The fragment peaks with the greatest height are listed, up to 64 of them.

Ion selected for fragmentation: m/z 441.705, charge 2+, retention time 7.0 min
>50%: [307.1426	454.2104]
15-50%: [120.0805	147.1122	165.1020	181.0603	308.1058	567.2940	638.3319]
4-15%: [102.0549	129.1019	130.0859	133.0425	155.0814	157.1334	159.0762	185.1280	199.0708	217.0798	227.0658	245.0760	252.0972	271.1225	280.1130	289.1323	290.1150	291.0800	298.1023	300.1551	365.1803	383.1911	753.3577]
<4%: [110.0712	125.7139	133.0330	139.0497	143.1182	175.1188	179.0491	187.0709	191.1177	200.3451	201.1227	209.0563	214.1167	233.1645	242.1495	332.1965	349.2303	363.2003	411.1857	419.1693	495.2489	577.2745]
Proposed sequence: EDALFC[Carbamidomethyl]K
ID confidence: confident
Modified residues: carbamidomethylation on C6
Molecular formula: C38H59N9O13S
Share of listed intensity explained: 77%
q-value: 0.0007
Residues the ladder does not order: none
Explained peaks:
102.0549 → a1
120.0805 → F immonium
129.1019 → y1-H2O
130.0859 → y1-NH3
133.0425 → C(cam) immonium
147.1122 → y1
157.1334 → internal-AL-CO
159.0762 → internal-DA-CO
185.1280 → internal-AL
187.0709 → internal-DA
217.0798 → a2
227.0658 → b2-H2O
245.0760 → b2
280.1130 → internal-FC[Carbamidomethyl]-CO
289.1323 → y2-H2O
290.1150 → y2-NH3
298.1023 → b3-H2O
300.1551 → internal-DAL
307.1426 → y2
308.1058 → internal-FC[Carbamidomethyl]
332.1965 → internal-ALF
411.1857 → b4-H2O
454.2104 → y3
567.2940 → y4
638.3319 → y5
753.3577 → y6

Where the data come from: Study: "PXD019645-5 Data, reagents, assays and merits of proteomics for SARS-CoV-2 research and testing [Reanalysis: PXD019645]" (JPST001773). The proteins had been digested by trypsin. The experiment used Orbitrap Fusion Lumos as its mass spectrometer.